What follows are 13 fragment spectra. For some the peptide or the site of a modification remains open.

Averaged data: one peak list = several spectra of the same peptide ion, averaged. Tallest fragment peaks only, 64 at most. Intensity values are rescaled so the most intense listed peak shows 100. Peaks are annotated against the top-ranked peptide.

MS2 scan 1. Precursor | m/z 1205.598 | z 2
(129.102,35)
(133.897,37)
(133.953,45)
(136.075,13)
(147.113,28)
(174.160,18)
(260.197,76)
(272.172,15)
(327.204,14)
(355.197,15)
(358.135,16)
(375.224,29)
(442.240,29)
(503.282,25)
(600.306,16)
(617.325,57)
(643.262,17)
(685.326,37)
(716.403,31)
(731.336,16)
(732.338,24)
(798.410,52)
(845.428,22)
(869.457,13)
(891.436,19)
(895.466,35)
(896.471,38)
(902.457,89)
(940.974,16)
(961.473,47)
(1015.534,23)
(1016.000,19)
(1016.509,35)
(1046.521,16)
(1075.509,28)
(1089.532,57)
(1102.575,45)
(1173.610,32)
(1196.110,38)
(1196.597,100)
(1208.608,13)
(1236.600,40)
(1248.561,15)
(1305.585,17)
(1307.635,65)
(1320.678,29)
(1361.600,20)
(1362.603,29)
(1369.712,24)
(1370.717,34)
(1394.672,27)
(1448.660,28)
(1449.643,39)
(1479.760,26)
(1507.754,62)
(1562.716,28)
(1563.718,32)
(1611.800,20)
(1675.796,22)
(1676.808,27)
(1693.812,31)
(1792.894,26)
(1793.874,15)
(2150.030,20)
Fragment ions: 147.113 (y1 +K) | 260.197 (y2 +L) | 375.224 (y3 +D) | 503.282 (y4 +Q) | 442.240 (b4) | 685.326 (b6 +NE) | 798.410 (b7 +I) | 961.473 (b8 +Y) | 1089.532 (b9 +Q) | 1236.600 (b10 +F) | 1307.635 (b11 +A) | 1394.672 (b12 +S) | 1507.754 (b13 +I) | 1693.812 (b15 +GE) | 1792.894 (b16 +V) | 129.102 (y1-H2O) | 1675.796 (b15-H2O) | 1208.608 (a10) | 1479.760 (a13) | 1196.597 (precursor-H2O(2+)) | 136.075 (immonium Y) | 1676.808 (b15-H2O isotope) | 1793.874 (b16 isotope)
Proposed peptide: IGRDNEIYQFASIGEVN(deam)QDLK
Est. probability: 98%
Mods: deamidation on N17
Calculated monoisotopic mass: 2409.1812 Da
Order not fixed by the main ion series: I1-D4, N5-E6, G14-E15

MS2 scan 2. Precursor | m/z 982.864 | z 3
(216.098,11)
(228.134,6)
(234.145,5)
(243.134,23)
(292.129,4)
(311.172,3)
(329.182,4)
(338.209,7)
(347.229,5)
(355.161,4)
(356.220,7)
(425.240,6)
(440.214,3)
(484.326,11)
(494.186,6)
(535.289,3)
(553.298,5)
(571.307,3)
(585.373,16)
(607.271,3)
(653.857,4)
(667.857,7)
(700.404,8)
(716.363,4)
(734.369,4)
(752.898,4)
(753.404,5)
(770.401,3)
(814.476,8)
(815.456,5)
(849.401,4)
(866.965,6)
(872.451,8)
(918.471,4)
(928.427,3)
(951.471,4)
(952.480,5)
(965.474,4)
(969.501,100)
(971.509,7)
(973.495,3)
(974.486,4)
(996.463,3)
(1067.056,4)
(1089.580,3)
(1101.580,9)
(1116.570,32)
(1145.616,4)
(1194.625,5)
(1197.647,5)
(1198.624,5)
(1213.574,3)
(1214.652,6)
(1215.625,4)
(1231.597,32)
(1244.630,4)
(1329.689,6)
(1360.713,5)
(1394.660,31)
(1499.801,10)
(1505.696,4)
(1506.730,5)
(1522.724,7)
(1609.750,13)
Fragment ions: 234.145 (y2 +SK) | 347.229 (y3 +L) | 814.476 (y7) | 1101.580 (y10 +GET) | 1214.652 (y11 +L) | 1329.689 (y12 +D) | 1499.801 (y14 +GI) | 228.134 (b2 +IN) | 770.401 (b7) | 1197.647 (b11) | 667.857 (b12(2+) +H) | 866.965 (b16(2+)) | 1067.056 (b20(2+)) | 329.182 (a3) | 355.161 (internal PEQ)
Proposed peptide: INEDGKLTLVNHLGIDLGETPEQILSK
Est. probability: 99%
Mods: none
Calculated monoisotopic mass: 2945.5710 Da
Order not fixed by the main ion series: I1-N2, E3-L7, T8-N11, G14-I15, G18-T20, P21-I24, S26-K27

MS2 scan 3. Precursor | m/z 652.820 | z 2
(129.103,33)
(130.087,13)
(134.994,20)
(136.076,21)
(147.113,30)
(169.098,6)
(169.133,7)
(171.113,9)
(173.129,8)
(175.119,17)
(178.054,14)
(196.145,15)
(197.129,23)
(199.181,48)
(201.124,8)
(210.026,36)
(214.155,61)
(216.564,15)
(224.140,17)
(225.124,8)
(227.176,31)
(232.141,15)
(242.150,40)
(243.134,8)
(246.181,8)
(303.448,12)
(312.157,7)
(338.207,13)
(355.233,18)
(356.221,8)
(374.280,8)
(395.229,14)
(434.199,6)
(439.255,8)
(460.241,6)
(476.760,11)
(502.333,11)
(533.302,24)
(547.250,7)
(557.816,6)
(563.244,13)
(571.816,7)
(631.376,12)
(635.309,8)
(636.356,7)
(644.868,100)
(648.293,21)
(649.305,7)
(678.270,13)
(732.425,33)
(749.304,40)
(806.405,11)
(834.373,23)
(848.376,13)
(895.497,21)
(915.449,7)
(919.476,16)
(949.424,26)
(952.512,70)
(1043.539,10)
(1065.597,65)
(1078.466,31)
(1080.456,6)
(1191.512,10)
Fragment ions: 175.119 (y1 +R) | 232.141 (y2 +G) | 434.199 (y4 +SD) | 563.244 (y5 +E) | 678.270 (y6 +D) | 749.304 (y7 +A) | 848.376 (y8 +V) | 949.424 (y9 +T) | 1078.466 (y10 +E) | 227.176 (b2 +IL) | 356.221 (b3 +E) | 338.207 (b3-H2O) | 439.255 (b4-H2O) | 199.181 (a2)
Proposed peptide: ILETVADESDGR
Est. probability: 99%
Mods: none
Calculated monoisotopic mass: 1303.6256 Da
Order not fixed by the main ion series: S9-D10

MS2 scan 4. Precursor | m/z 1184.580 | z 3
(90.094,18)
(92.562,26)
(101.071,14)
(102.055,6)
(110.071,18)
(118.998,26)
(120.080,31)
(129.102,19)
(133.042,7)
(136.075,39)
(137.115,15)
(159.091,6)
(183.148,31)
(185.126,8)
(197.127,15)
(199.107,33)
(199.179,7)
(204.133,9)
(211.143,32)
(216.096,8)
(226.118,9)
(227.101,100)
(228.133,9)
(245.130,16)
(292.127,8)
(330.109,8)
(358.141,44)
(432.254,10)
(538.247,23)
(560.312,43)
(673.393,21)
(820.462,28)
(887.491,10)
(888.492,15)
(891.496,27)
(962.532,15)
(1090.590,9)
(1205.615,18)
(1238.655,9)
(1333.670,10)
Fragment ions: 432.254 (y4) | 560.312 (y6 +GA) | 673.393 (y7 +L) | 820.462 (y8 +F) | 891.496 (y9 +A) | 962.532 (y10 +A) | 1090.590 (y11 +Q) | 1205.615 (y12 +D) | 1333.670 (y13 +Q) | 211.143 (b2 +IP) | 1238.655 (b12) | 183.148 (a2) | 185.126 (internal AL) | 199.107 (internal PE-CO) | 216.096 (internal GAS) | 227.101 (internal PE) | 292.127 (internal YQ) | 330.109 (internal PEC) | 101.071 (immonium Q) | 102.055 (immonium E) | 120.080 (immonium F) | 133.042 (immonium C(cam)) | 136.075 (immonium Y)
Proposed peptide: IPLSDGSVREALLGC(cam)ASPECYQDQAAFLGASIGR
Est. probability: 90%
Mods: carbamidomethylation on C15
Calculated monoisotopic mass: 3550.7185 Da
Order not fixed by the main ion series: I1-P2, L3-L12, L13-Y21, G29-A30, S31-R34

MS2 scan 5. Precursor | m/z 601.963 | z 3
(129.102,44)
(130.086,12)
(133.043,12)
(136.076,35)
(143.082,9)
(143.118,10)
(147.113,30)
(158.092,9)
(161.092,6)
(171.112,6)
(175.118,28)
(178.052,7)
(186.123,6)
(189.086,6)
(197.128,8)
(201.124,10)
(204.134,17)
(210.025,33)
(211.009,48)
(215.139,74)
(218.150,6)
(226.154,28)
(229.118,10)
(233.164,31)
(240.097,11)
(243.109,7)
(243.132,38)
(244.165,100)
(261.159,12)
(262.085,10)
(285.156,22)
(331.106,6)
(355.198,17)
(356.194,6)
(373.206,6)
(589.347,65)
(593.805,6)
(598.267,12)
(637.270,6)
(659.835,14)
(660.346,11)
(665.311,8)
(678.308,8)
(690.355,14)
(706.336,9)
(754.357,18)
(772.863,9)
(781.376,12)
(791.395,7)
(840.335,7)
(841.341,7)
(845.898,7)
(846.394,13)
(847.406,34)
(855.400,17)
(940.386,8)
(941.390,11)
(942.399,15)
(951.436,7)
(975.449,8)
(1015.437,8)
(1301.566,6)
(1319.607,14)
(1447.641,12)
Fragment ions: 147.113 (y1 +K) | 244.165 (y2 +P) | 373.206 (y3 +E) | 665.311 (y5 +YE) | 659.835 (y11(2+)) | 781.376 (y13(2+) +QD) | 845.898 (y14(2+) +E) | 243.132 (b2 +IE) | 129.102 (y1-H2O) | 130.086 (y1-NH3) | 226.154 (y2-H2O) | 355.198 (y3-H2O) | 772.863 (y13-NH3(2+)) | 215.139 (a2) | 136.076 (immonium Y) | 660.346 (y11(2+) isotope) | 846.394 (y14(2+) isotope)
Proposed peptide: IEQDGTPREIYEEPK
Est. probability: 99%
Mods: none
Calculated monoisotopic mass: 1802.8687 Da
Order not fixed by the main ion series: Q3-D4, G5-I10, Y11-E12

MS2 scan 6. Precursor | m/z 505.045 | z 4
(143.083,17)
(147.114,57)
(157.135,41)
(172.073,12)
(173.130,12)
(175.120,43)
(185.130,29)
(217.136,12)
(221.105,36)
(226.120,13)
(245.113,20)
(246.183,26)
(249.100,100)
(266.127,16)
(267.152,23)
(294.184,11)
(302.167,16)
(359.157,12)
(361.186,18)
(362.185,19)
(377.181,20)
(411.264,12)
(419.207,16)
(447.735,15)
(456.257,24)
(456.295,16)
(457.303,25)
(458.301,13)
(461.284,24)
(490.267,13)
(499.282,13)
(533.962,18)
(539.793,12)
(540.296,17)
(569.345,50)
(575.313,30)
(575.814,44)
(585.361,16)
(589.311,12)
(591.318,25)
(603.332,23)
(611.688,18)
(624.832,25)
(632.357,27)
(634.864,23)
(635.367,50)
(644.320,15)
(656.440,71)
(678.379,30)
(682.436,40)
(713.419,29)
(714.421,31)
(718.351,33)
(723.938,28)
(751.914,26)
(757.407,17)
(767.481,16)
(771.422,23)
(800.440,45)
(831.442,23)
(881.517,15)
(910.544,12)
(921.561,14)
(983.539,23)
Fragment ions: 147.114 (y1 +K) | 246.183 (y2 +V) | 173.130 (y3(2+) +V) | 656.440 (y6 +PLT) | 921.561 (y8 +HQ) | 461.284 (y8(2+)) | 723.938 (y12(2+)) | 881.517 (y15(2+) +DTV) | 611.688 (y16(3+) +A) | 635.367 (y17(3+) +A) | 185.130 (b2 +IA) | 157.135 (a2) | 359.157 (internal AADT) | 411.264 (internal PLTV)
Proposed peptide: IAADTVKIFHHQPLTVVK
Est. probability: 99%
Mods: none
Calculated monoisotopic mass: 2016.1520 Da
Order not fixed by the main ion series: D4-V6, K7-H10, H11-Q12, P13-T15

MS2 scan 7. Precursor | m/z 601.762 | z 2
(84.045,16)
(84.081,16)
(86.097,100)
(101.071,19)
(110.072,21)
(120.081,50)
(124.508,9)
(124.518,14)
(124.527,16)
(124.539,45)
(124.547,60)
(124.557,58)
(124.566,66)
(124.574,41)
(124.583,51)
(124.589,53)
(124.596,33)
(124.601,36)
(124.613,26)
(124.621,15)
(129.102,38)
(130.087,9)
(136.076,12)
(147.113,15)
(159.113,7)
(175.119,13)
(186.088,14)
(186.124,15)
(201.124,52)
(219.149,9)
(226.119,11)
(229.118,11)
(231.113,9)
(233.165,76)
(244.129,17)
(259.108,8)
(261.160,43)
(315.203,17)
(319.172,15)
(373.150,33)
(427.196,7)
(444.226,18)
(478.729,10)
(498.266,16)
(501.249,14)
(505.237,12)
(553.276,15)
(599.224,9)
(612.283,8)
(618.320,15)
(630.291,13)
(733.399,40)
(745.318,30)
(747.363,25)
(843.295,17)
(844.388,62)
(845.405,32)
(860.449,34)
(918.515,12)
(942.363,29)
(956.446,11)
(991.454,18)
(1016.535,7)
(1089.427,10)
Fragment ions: 147.113 (y1 +K) | 599.224 (y5) | 843.295 (y7 +DE) | 942.363 (y8 +V) | 1089.427 (y9 +F) | 261.160 (b2 +IF) | 129.102 (y1-H2O) | 130.087 (y1-NH3) | 444.226 (y4-H3PO4) | 501.249 (y5-H3PO4) | 630.291 (y6-H3PO4) | 745.318 (y7-H3PO4) | 844.388 (y8-H3PO4) | 991.454 (y9-H3PO4) | 233.165 (a2) | 84.045 (immonium E-H2O) | 84.081 (immonium K-NH3) | 86.097 (immonium L/I) | 120.081 (immonium F) | 845.405 (y8-H3PO4 isotope)
Proposed peptide: IFVDEGPS(ph)MK
Est. probability: 99%
Mods: phosphorylation on S8
Calculated monoisotopic mass: 1201.5090 Da
Order not fixed by the main ion series: D4-E5, G6-M9

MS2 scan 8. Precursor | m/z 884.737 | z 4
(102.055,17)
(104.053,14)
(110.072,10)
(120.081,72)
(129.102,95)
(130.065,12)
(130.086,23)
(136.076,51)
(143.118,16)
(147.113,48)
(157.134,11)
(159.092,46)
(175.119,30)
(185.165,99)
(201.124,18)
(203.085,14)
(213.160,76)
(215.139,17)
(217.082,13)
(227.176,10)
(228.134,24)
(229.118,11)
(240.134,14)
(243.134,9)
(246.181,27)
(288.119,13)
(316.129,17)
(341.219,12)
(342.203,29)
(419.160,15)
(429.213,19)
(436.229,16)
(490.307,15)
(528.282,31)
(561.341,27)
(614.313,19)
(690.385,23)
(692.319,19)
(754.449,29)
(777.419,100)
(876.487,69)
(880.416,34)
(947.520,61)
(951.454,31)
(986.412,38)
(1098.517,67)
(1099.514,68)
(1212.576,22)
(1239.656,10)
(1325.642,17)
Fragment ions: 147.113 (y1 +K) | 246.181 (y2 +V) | 490.307 (y4 +MI) | 561.341 (y5 +A) | 690.385 (y6 +E) | 777.419 (y7 +S) | 876.487 (y8 +V) | 947.520 (y9 +A) | 213.160 (b2 +IV) | 342.203 (b3 +E) | 528.282 (b4 +W) | 754.449 (b6 +LL) | 129.102 (y1-H2O) | 130.086 (y1-NH3) | 185.165 (a2) | 201.124 (internal LS) | 203.085 (internal AM) | 217.082 (internal SE) | 227.176 (internal LL) | 228.134 (internal NL) | 229.118 (internal VE) | 240.134 (internal APA) | 288.119 (internal SEA) | 316.129 (internal EW) | 419.160 (internal SEAM) | 429.213 (internal EWL) | 102.055 (immonium E) | 104.053 (immonium M) | 159.092 (immonium W)
Proposed peptide: IVEWLLKPGNLSC(cam)APAIKDVAEALAVSEAMIVK
Est. probability: 90%
Mods: carbamidomethylation on C13
Calculated monoisotopic mass: 3534.9194 Da
Order not fixed by the main ion series: I1-V2, K7-L24, M30-I31

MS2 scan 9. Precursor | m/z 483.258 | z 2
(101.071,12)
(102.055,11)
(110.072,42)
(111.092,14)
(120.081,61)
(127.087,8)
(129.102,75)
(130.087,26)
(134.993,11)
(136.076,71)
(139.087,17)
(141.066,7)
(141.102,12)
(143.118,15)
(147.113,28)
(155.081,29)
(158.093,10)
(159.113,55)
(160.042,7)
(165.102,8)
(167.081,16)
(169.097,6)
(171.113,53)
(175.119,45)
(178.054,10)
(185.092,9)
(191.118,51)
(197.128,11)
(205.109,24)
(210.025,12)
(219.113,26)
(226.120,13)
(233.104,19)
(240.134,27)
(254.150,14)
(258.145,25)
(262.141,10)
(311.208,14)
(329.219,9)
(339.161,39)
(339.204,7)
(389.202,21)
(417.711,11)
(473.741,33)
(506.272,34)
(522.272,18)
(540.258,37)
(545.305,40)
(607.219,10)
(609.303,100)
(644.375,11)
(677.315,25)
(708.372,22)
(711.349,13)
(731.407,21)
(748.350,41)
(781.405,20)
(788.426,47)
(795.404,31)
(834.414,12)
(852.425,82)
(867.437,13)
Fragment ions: 175.119 (y1 +R) | 522.272 (y4 +TM(ox)V) | 609.303 (y5 +S) | 708.372 (y6 +V) | 795.404 (y7 +S) | 852.425 (y8 +G) | 171.113 (b2 +IG) | 258.145 (b3 +S) | 158.093 (y1-NH3) | 545.305 (y5-CH4SO) | 644.375 (y6-CH4SO) | 731.407 (y7-CH4SO) | 389.202 (y7-H2O(2+)) | 788.426 (y8-CH4SO) | 834.414 (y8-H2O) | 417.711 (y8-H2O(2+)) | 240.134 (b3-H2O) | 339.204 (b4-H2O) | 143.118 (a2)
Proposed peptide: IGSVSTM(ox)VR
Est. probability: 99%
Mods: oxidation on M7
Calculated monoisotopic mass: 964.5012 Da
Order not fixed by the main ion series: T6-V8

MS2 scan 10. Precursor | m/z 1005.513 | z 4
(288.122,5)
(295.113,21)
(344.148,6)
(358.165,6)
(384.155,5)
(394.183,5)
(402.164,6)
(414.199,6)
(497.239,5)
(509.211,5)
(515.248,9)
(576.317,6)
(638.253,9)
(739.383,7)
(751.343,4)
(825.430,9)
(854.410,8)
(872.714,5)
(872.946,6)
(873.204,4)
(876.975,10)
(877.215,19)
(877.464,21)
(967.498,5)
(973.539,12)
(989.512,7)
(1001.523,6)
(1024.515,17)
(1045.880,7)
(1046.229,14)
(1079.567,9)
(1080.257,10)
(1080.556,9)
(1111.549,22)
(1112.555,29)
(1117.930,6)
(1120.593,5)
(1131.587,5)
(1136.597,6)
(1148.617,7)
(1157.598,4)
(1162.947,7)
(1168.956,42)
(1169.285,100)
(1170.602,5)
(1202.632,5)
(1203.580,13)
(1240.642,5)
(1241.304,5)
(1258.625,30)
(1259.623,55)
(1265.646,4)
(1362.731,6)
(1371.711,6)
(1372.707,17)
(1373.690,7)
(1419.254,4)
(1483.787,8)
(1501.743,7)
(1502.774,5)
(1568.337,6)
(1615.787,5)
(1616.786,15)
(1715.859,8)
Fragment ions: 825.430 (y14(2+)) | 1419.254 (y25(2+)) | 1568.337 (y28(2+) +GLQ) | 1045.880 (y28(3+)) | 1079.567 (y29(3+) +T) | 1136.597 (y31(3+) +GN) | 1168.956 (y32(3+) +P) | 1202.632 (y33(3+) +T) | 414.199 (b4) | 515.248 (b5 +T) | 497.239 (b5-H2O) | 1483.787 (b28-NH3(2+)) | 1046.229 (y28(3+) isotope) | 1169.285 (y32(3+) isotope)
Proposed peptide: INADTPGNTGLQNNLALLLFSSDRRDEGFAVLEQMAK
Est. probability: 60%

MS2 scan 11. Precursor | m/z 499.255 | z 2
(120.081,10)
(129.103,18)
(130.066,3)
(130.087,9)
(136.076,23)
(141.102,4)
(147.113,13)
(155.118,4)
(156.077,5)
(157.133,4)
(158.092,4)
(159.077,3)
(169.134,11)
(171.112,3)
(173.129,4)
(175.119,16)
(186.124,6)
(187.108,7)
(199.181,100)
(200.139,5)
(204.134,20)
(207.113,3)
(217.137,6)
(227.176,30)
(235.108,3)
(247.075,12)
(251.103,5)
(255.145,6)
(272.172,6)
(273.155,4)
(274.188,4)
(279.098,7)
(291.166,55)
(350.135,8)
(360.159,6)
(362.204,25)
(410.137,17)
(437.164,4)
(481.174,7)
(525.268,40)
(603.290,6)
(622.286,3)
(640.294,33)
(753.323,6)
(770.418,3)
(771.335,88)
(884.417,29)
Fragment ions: 147.113 (y1 +K) | 204.134 (y2 +G) | 291.166 (y3 +S) | 362.204 (y4 +A) | 525.268 (y5 +Y) | 640.294 (y6 +D) | 771.335 (y7 +M) | 884.417 (y8 +L) | 227.176 (b2 +IL) | 129.103 (y1-H2O) | 130.087 (y1-NH3) | 186.124 (y2-H2O) | 187.108 (y2-NH3) | 273.155 (y3-H2O) | 622.286 (y6-H2O) | 753.323 (y7-H2O) | 199.181 (a2) | 159.077 (internal AS) | 207.113 (internal YA-CO) | 235.108 (internal YA) | 247.075 (internal MD) | 251.103 (internal DY-CO) | 279.098 (internal DY) | 350.135 (internal DYA) | 360.159 (internal LMD) | 410.137 (internal MDY) | 437.164 (internal DYAS) | 481.174 (internal MDYA) | 136.076 (immonium Y)
Proposed peptide: ILMDYASGK
Est. probability: 99%
Mods: none
Calculated monoisotopic mass: 996.4950 Da
Order not fixed by the main ion series: none

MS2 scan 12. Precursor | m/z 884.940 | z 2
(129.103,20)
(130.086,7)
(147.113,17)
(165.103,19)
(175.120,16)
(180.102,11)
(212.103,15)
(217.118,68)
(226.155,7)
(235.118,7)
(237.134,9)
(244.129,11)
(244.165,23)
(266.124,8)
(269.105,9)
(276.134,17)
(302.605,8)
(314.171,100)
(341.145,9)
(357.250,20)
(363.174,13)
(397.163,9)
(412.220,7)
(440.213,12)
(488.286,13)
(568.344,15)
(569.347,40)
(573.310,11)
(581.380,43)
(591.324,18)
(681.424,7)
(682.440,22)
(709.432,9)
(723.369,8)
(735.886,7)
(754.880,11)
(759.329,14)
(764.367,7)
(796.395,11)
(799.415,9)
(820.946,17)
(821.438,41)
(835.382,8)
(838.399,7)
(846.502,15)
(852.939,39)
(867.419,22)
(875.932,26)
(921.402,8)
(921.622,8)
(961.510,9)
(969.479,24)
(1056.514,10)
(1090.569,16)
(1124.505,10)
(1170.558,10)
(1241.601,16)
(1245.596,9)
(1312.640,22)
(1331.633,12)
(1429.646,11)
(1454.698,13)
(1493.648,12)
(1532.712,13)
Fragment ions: 175.120 (y1 +R) | 581.380 (y5) | 709.432 (y6 +Q) | 846.502 (y7 +H) | 961.510 (y8 +D) | 1090.569 (y9 +E) | 754.880 (y13(2+)) | 1124.505 (b10-CH4SO) | 852.939 (precursor-CH4SO(2+)) | 875.932 (precursor-H2O(2+))
Proposed peptide: IM(ox)TM(ox)AVEDHQPPLVR
Est. probability: 90%
Mods: oxidation on M2 and oxidation on M4
Calculated monoisotopic mass: 1767.8648 Da
Order not fixed by the main ion series: I1-M2, T3-V6, P11-V14

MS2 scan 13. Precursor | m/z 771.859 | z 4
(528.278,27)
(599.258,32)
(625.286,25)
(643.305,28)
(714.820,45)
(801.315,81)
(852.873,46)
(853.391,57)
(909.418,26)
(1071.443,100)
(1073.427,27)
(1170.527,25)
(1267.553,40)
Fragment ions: 599.258 (y4) | 801.315 (y6 +SD) | 1071.443 (y10) | 1170.527 (y11 +V) | 1267.553 (y12 +P) | 714.820 (b12(2+)) | 852.873 (b14(2+) +FE) | 909.418 (b15(2+) +I) | 625.286 (y12-H2O(2+))
Proposed peptide: KARPYSGYENFDFEIPVGGGVSDC(cam)YTR
Est. probability: 90%
Mods: carbamidomethylation on C24
Calculated monoisotopic mass: 3083.4083 Da
Order not fixed by the main ion series: K1-D12, F13-E14, G18-V21, S22-D23, C24-R27

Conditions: Sample: Escherichia coli. Fragmentation used: HCD.